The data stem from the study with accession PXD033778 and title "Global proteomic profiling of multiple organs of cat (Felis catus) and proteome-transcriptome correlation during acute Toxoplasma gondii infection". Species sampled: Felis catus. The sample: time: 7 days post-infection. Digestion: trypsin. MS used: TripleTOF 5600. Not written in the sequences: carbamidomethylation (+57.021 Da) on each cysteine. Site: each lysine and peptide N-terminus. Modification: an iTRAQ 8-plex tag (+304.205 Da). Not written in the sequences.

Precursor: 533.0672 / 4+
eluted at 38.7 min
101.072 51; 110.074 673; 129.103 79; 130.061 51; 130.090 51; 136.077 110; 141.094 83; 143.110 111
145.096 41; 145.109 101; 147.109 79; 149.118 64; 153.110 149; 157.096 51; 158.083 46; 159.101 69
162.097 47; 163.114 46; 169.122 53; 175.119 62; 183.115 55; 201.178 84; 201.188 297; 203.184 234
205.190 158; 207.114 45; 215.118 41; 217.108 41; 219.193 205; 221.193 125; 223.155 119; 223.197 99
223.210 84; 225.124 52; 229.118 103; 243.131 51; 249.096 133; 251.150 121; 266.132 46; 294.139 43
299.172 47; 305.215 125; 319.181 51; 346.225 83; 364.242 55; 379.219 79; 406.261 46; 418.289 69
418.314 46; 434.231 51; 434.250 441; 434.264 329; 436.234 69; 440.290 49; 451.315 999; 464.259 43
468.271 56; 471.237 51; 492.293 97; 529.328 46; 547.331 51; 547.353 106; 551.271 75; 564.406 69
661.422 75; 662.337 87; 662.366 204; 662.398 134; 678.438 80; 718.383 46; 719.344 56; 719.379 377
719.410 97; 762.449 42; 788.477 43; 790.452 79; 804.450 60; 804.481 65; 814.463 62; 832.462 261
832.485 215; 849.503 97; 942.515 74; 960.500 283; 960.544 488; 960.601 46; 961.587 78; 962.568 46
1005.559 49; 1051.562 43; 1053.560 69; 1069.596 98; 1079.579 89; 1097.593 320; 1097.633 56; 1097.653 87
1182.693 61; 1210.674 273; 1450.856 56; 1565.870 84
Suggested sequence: ELDGIQHLLQNIK
Match confidence: 0.99
Modifications: only the fixed ones | Chemical formula: C81[13C]14H161N25[15N]2O27 | Calculated monoisotopic mass: 2128.2466 Da | Precursor error: -3.2 ppm | Source protein: Golgin A3 (GOLGA3, A0ABI8A1W2) | Organism: Felis catus | Neutral mass: 2128.240 Da | Order not shown by the fragments: L9-Q10
Matched peaks: y1 451.315 | y2 564.406 | y3 678.438 | b1 434.250 | b2 547.331 | b3 662.366 | b4 719.379 | b5 832.462 | b6 960.544 | b7 1097.593 | b8 1210.674 | b11 1565.870 | y3-NH3 661.422 | y10-NH3 1450.856 | b2-H2O 529.328 | b5-H2O 814.463 | b6-H2O 942.515 | b7-H2O 1079.579 | a1 406.261 | a7 1069.596 | int(HL-CO) 223.155 | int(LD) 229.118 | int(HL) 251.150 | int(GIQ) 299.172 | int(IQHL) 492.293 | imm. H 110.074